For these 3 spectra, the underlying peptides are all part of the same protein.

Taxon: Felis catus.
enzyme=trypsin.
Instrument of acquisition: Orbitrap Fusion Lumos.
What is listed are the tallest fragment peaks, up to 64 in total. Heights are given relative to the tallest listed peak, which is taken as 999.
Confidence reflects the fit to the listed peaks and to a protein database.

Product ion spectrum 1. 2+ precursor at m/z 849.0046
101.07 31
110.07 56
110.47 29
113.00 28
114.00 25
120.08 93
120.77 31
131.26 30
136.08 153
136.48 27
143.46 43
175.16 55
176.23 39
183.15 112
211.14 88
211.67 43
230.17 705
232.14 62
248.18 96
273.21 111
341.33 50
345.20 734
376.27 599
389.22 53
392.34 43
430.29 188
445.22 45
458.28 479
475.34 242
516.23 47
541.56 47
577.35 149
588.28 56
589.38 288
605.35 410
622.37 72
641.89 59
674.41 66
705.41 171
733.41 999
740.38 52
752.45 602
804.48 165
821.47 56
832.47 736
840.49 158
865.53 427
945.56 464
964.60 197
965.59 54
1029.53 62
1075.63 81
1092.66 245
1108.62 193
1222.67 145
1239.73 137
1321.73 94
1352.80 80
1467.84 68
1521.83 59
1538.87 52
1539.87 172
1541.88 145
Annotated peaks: 376.27: y_1, 475.34: y_2, 589.38: y_3, 752.45: y_4, 865.53: y_5, 964.60: y_6, 1092.66: y_7, 1239.73: y_8, 1352.80: y_9, 345.20: b_1, 458.28: b_2, 605.35: b_3, 733.41: b_4, 832.47: b_5, 945.56: b_6, 1108.62: b_7, 1222.67: b_8, 1321.73: b_9, 1075.63: y_7-NH3, 430.29: a_2, 577.35: a_3, 705.41: a_4, 804.48: a_5, 840.49: precursor-NH3²⁺, 389.22: int LFQ, 101.07: Q immonium, 120.08: F immonium, 136.08: Y immonium, 230.17: whole tag
Hits: {"[+229.1629]-DLFQVIYNVK[+229.1629]": "99%"}

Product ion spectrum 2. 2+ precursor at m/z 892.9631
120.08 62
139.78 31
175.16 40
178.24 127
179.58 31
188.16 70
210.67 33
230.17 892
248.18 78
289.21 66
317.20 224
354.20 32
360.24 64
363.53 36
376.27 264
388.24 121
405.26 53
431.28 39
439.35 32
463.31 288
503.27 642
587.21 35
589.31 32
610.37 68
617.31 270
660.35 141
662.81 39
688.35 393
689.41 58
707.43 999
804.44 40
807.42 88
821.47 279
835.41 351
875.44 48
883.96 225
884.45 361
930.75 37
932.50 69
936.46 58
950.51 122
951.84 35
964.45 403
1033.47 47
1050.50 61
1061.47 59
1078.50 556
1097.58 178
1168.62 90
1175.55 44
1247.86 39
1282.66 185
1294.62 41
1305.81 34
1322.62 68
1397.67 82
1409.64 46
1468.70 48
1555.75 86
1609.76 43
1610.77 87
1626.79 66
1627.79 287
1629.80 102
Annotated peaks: 376.27: y_1, 463.31: y_2, 610.37: y_3, 707.43: y_4, 821.47: y_5, 950.51: y_6, 1097.58: y_7, 1168.62: y_8, 1282.66: y_9, 317.20: b_1, 388.24: b_2, 503.27: b_3, 617.31: b_4, 688.35: b_5, 835.41: b_6, 964.45: b_7, 1078.50: b_8, 1175.55: b_9, 1322.62: b_10, 1409.64: b_11, 689.41: y_4-H2O, 804.44: y_5-NH3, 932.50: y_6-H2O, 1061.47: b_8-NH3, 289.21: a_1, 360.24: a_2, 589.31: a_4, 660.35: a_5, 807.42: a_6, 936.46: a_7, 1050.50: a_8, 1294.62: a_10, 883.96: precursor-H2O²⁺, 884.45: precursor-NH3²⁺, 120.08: F immonium, 230.17: whole tag
Hits: {"[+229.1629]-SADNAFENPFSK[+229.1629]": "99%"}

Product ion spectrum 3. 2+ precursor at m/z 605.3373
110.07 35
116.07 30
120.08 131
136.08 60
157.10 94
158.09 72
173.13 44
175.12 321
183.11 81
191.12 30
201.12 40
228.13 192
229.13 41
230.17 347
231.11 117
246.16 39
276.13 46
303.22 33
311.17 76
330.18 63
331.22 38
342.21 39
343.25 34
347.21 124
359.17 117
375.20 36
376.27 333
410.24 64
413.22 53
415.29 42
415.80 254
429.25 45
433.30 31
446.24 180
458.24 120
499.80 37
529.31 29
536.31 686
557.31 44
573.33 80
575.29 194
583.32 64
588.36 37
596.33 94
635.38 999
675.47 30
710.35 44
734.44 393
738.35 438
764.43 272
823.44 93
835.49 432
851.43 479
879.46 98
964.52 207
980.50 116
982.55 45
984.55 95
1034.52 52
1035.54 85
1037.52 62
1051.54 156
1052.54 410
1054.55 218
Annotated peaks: 175.12: y_1, 246.16: y_2, 764.43: y_6, 879.46: y_7, 331.22: b_1, 446.24: b_2, 575.29: b_3, 738.35: b_4, 851.43: b_5, 964.52: b_6, 158.09: y_1-NH3, 229.13: y_2-NH3, 342.21: y_3-NH3, 303.22: a_1, 710.35: a_4, 823.44: a_5, 596.33: precursor-H2O²⁺, 136.08: Y immonium, 230.17: whole tag
Hits: {"[+229.1629]-TDEYLLAR": "99%"}

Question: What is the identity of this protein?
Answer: PID domain-containing protein (DAB2, A0ABI8A4X8).

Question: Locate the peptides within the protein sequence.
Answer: TDEYLLAR (35-42), DLFQVIYNVK (164-173), SADNAFENPFSK (729-740).

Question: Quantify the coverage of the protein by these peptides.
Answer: The peptides cover 30 of the 769 residues, i.e. 4%.